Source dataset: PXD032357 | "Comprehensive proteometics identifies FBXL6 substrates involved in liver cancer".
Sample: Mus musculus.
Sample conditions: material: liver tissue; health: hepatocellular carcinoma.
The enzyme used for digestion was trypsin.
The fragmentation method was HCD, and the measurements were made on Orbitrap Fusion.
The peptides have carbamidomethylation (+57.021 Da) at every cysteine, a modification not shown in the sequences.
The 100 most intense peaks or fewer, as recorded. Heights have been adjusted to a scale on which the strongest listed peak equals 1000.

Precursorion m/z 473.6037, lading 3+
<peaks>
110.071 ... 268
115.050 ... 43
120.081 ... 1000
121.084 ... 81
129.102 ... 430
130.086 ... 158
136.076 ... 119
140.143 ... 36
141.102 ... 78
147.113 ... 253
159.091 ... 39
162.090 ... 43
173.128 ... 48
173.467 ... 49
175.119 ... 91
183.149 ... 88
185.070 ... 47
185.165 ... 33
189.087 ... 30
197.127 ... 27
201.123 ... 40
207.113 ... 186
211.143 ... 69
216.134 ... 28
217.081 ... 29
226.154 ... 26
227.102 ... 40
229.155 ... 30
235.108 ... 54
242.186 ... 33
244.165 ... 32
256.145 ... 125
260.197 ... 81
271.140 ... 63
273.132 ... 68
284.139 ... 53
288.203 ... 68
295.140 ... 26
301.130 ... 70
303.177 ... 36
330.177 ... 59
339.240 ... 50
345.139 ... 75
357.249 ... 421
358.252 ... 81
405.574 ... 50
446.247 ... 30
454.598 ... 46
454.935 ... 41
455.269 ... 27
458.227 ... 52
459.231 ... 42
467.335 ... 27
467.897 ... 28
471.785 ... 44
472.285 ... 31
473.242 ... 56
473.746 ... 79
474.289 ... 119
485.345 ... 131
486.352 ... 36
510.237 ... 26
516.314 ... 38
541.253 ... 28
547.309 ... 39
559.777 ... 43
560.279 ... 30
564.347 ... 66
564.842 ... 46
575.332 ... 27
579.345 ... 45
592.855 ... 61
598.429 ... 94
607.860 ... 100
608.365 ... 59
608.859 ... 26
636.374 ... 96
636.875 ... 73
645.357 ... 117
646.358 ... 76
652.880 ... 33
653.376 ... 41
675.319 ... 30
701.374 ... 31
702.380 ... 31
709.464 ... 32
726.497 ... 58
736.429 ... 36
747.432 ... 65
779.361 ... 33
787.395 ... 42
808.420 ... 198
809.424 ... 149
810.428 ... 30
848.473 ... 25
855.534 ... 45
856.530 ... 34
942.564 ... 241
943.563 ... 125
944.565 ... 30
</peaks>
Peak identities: 120.081 (immonium F); 121.084 (immonium F iso1); 129.102 (y1-H2O); 130.086 (y1-NH3); 147.113 (y1); 183.149 (int(PL-CO)); 189.087 (int(SE-CO)); 207.113 (a2); 211.143 (int(PL)); 217.081 (int(SE)); 226.154 (int(KP)); 235.108 (b2); 242.186 (y2-H2O); 260.197 (y2); 330.177 (int(SK(+114.04))); 339.240 (y3-H2O); 345.139 (int(SEQ)); 357.249 (y3); 358.252 (y3 iso1); 458.227 (int(SEQL)); 467.335 (y4-H2O); 471.785 (y8(2+)); 472.285 (y8(2+) iso1); 485.345 (y4); 486.352 (y4 iso1); 592.855 (y9(2+)); 598.429 (y5); 636.374 (y10(2+)); 636.875 (y10(2+) iso1); 675.319 (b5-H2O); 709.464 (y6-NH3); 726.497 (y6); 855.534 (y7); 856.530 (y7 iso1); 942.564 (y8); 943.563 (y8 iso1); 944.565 (y8 iso2)
Candidate: FSK(+114.04)SEQLKPLK [99%]
Mods: a diglycine remnant of ubiquitin on K3
Calculated mass: 1417.7929 Da
Cleavages seen: 10 of 10
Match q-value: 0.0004
Source protein: Ephrin type-A receptor 2 (Epha2, Q03145)
Protein positions: 577-587
Protein's organism: Mus musculus
Precursor neutral mass: 1417.789 Da
Order taken from the database: none